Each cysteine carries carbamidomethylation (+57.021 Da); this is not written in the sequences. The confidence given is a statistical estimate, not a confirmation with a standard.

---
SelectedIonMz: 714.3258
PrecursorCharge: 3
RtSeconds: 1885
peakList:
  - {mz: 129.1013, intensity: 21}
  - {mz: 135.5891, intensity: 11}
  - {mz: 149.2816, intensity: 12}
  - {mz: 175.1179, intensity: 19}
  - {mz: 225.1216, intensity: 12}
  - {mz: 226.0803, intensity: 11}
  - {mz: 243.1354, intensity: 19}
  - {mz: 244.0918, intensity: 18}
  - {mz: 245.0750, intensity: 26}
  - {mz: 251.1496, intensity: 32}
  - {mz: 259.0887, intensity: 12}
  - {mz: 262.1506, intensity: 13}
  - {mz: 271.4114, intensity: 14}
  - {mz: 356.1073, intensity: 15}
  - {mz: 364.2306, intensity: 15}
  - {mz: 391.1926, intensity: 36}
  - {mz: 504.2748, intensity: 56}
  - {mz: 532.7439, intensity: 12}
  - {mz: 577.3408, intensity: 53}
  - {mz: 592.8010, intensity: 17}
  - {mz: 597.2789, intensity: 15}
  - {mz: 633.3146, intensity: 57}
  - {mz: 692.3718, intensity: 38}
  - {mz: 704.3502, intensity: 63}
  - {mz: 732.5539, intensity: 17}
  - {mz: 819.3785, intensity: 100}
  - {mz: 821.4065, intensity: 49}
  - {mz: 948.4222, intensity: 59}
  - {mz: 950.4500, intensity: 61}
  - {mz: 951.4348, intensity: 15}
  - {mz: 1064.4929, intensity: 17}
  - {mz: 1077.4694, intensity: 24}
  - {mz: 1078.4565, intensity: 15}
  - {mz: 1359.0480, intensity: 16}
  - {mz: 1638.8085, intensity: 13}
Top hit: IHLGGVDEENEEDAELERS
Chance of being right: 0.99
Formula: C87H137N25O38 | Explained intensity: 78% | Organism: Caenorhabditis elegans | Residues whose order the peaks leave open: I1-H2, G4-V6, R18-S19
Ion assignments: 226.0803 (internal EN-H2O), 244.0918 (internal EN), 245.0750 (internal DE), 251.1496 (b2), 259.0887 (internal EE), 262.1506 (y2), 364.2306 (b3), 391.1926 (y3), 504.2748 (y4), 532.7439 (b10^2), 577.3408 (b6), 597.2789 (b11^2), 633.3146 (y5), 692.3718 (b7), 704.3502 (y6), 819.3785 (y7), 821.4065 (b8), 948.4222 (y8), 950.4500 (b9), 1064.4929 (b10), 1077.4694 (y9)

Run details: Organism of origin: Caenorhabditis elegans. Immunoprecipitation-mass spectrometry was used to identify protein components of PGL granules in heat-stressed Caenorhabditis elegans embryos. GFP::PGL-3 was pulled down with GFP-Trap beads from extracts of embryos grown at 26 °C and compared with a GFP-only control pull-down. Conditions of this sample: material: embryos; treatment: heat stress (26 °C); extract: GFP-Trap immunoprecipitation. enzyme=trypsin. Fragment spectra were generated by HCD and measured on Orbitrap Exploris 480.